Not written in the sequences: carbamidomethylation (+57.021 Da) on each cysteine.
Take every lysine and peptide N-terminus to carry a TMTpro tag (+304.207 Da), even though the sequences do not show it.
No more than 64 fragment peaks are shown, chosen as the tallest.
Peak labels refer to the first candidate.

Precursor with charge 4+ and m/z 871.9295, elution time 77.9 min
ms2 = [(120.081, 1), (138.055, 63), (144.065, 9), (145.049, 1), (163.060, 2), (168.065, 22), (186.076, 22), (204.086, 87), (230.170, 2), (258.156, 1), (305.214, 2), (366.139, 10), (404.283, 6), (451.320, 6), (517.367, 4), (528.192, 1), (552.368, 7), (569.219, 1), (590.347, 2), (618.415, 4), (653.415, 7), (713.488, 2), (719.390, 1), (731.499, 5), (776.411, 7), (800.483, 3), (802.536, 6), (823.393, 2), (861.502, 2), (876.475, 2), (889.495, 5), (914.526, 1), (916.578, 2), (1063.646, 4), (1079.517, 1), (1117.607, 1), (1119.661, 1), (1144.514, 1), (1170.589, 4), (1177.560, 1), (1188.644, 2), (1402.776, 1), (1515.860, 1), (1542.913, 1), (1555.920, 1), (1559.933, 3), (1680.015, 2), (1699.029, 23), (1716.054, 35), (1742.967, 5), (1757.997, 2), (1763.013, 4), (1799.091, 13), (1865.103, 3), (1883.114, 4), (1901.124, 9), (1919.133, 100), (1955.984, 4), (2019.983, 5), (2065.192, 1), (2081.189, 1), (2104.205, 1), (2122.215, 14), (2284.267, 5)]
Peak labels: 451.320 y1 +K | 552.368 y2 +T | 653.415 y3 +T | 800.483 y4 +F | 914.526 y5 +N | 404.283 b1 +V | 517.367 b2 +L | 618.415 b3 +T | 731.499 b4 +L | 802.536 b5 +A | 916.578 b6 +N | 1063.646 b7 +F | 713.488 b4-H2O | 138.055 ox HexNAc fragment | 144.065 ox HexNAc fragment | 168.065 ox HexNAc-2H2O | 186.076 ox HexNAc-H2O | 204.086 ox HexNAc | 366.139 ox HexHexNAc | 528.192 ox Hex2HexNAc | 1716.054 Y0 | 1919.133 Y1 | 2065.192 Y1+Fuc | 2122.215 Y2 | 2284.267 Y3 | 120.081 immonium F | 305.214 whole tag
Likeliest peptide: VLTLAN(+1768.64)FTTK (probable)
Calculated monoisotopic mass: 3483.6874 Da; Mass error: +0.4 ppm; Intensity explained: 78%; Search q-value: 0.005; Source protein: Thy-1 membrane glycoprotein (Thy1, P01830); Residues: 88-97; Taxon: Rattus norvegicus; Precursor neutral mass: 3483.689 Da; Residues whose order the peaks leave open: none

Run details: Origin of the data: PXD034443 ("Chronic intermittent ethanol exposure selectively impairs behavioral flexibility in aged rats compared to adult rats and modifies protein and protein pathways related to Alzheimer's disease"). organism=Rattus norvegicus. Recorded for this sample: material: hippocampus; time: young adult (8 weeks old at start); tmt mix: ethanol gavage and water gavage rats; fraction: 19. enzyme=trypsin. The data come from Q Exactive HF.